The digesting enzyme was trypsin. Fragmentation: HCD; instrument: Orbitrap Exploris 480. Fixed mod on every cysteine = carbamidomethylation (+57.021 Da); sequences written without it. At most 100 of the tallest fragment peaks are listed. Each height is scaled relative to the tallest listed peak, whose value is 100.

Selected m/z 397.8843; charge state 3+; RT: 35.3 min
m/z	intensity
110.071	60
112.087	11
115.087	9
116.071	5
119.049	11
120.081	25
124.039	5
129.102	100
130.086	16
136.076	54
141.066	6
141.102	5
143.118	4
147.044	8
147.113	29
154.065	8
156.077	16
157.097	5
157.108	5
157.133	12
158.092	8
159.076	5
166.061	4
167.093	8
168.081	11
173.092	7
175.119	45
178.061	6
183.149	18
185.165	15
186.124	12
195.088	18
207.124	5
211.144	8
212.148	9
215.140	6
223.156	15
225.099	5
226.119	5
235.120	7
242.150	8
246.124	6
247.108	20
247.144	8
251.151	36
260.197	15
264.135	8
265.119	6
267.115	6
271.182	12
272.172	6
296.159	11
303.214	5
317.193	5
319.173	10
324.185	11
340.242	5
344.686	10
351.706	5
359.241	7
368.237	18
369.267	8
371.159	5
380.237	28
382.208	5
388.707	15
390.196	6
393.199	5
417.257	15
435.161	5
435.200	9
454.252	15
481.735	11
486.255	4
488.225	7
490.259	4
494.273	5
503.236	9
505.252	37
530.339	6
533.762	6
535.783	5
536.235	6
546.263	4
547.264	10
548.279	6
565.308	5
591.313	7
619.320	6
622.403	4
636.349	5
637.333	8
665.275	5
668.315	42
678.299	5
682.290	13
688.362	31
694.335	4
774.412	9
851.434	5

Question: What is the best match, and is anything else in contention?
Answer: VLQYPHHAAR
Confidence in the match: very high, 99%
Runners-up: n/a

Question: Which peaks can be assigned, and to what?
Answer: 110.071 (imm H), 136.076 (imm Y), 175.119 (y1), 688.362 (y6), 185.165 (a2), 454.252 (y4), 112.087 (imm R-NH3), 296.159 (y5++), 481.735 (y8-NH3++), 344.686 (y6++), 158.092 (y1-NH3), 591.313 (y5), 317.193 (y3), 851.434 (y7), 157.108 (y1-H2O)

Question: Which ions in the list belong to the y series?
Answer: y1, y3, y4, y5, y6 and y7.

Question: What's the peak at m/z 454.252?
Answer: Ion: y4. m/z: 454.252. Corresponds to the last 4 residues (HAAR), charge 1+.

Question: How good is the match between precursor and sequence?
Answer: From the calculated m/z, 397.8842, an error of +0.2 ppm follows.

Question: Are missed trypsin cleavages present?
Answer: Missed cleavages: none.